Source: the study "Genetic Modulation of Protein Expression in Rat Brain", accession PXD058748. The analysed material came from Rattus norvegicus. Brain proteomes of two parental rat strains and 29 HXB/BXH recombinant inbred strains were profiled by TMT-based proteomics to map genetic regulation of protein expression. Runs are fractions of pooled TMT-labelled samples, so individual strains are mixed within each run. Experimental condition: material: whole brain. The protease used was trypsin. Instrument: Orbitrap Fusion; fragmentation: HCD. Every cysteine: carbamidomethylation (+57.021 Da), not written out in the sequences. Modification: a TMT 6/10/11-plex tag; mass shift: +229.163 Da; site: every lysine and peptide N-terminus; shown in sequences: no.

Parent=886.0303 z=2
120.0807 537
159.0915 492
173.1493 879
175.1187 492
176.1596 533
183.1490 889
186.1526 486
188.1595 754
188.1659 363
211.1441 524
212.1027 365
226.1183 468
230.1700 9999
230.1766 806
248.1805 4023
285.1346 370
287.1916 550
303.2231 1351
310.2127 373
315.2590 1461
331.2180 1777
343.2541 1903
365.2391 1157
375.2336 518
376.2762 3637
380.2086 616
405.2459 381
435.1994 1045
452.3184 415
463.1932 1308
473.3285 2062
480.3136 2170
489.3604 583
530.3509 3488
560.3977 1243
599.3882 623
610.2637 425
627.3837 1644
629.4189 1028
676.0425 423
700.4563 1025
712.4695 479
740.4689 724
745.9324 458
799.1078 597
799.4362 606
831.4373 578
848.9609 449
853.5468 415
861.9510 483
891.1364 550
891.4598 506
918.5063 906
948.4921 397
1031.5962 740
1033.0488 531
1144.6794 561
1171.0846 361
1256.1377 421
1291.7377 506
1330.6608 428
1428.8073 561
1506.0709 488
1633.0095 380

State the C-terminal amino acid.
Lysine, symbol K.

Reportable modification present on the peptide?
No, there is none to report.

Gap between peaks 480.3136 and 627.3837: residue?
A residue mass of 147.0684, that of phenylalanine (F), matches the observed gap of 147.0701.

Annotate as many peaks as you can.
376.28,y1 +K
489.36,y2 +L
560.40,y3 +A
918.51,y6 +NED
1031.60,y7 +L
1144.68,y8 +L
1291.74,y9 +F
1428.81,y10 +H
343.25,b1 +I
480.31,b2 +H
627.38,b3 +F
740.47,b4 +L
853.55,b5 +L
315.26,a1
452.32,a2
599.39,a3
712.47,a4
120.08,Imm-F
230.17,intact tag

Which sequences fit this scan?
IHFLLNEDALK
Probability correct: 0.99

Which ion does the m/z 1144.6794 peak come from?
The identity of the m/z 1144.6794 peak is y8: the last 8 residues (LLNEDALK), charge 1+.

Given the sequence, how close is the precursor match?
m/z (calc) = 886.0296; error = +0.8 ppm.

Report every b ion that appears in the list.
b1, b2, b3, b4 and b5.

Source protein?
Alpha-1-macroglobulin (A1m, Q63041), residues 477 to 487; number of other genes with the same peptide: 1.